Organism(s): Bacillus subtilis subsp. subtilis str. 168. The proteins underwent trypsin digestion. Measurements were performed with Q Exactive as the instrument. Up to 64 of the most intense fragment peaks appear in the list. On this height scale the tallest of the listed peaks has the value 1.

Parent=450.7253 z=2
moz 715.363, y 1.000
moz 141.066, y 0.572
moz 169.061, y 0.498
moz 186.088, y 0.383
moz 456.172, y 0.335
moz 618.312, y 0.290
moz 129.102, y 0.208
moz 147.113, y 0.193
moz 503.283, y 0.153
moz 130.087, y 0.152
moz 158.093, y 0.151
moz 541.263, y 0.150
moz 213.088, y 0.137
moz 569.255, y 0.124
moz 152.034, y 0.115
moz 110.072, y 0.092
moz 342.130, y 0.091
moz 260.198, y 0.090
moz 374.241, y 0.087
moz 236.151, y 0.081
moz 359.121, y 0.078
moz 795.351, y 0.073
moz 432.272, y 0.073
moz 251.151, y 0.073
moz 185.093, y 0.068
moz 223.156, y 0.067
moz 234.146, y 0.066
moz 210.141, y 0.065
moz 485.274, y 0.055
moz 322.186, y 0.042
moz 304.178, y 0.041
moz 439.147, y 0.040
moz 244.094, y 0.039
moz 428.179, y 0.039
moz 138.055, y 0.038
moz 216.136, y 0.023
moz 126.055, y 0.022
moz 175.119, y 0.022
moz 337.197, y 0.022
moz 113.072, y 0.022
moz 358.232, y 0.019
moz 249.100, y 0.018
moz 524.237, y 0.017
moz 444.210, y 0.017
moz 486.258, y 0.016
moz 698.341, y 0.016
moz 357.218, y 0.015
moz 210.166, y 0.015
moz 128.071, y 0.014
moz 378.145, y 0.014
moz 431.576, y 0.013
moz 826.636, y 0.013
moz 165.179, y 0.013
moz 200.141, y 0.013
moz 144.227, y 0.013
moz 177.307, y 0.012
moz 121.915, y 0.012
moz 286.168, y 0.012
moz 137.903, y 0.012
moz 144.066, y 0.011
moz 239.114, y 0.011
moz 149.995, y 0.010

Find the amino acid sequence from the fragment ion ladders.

Precursor at m/z 450.7253 and 2+, hence neutral mass 899.436 Da.

y fragments, read from the C-terminus, starting with one water and one proton (19.018):
y1 147.113: +128.095 = K
y2 260.198: +113.085 = L/I
y3 374.241: +114.043 = N
y4 503.283: +129.042 = E
y5 618.312: +115.029 = D
y6 715.363: +97.051 = P
How far from the last y ion to MH+? 185.08 = a gap consistent with A + N, or G + Q

Together the steps give <185.08>PDENLK, with each open stretch written as its mass. Read L as L or I.

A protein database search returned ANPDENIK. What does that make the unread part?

185.08 = AN (calculated 185.080)
The whole peptide comes to 899.435 Da, against 899.436 measured.

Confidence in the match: very high
Peaks accounted for: 129.102 is y1-H2O, 130.087 is y1-NH3, 147.113 is y1, 158.093 is a2, 169.061 is b2-NH3, 185.093 is int. PD-CO, 186.088 is b2, 213.088 is int. PD, 244.094 is int. EN, 260.198 is y2, 342.130 is int. PDE, 357.218 is y3-NH3, 359.121 is int. DEN, 374.241 is y3, 456.172 is int. NPDE, 485.274 is y4-H2O, 486.258 is y4-NH3, 503.283 is y4, 569.255 is int. PDENI, 618.312 is y5, 698.341 is y6-NH3, 715.363 is y6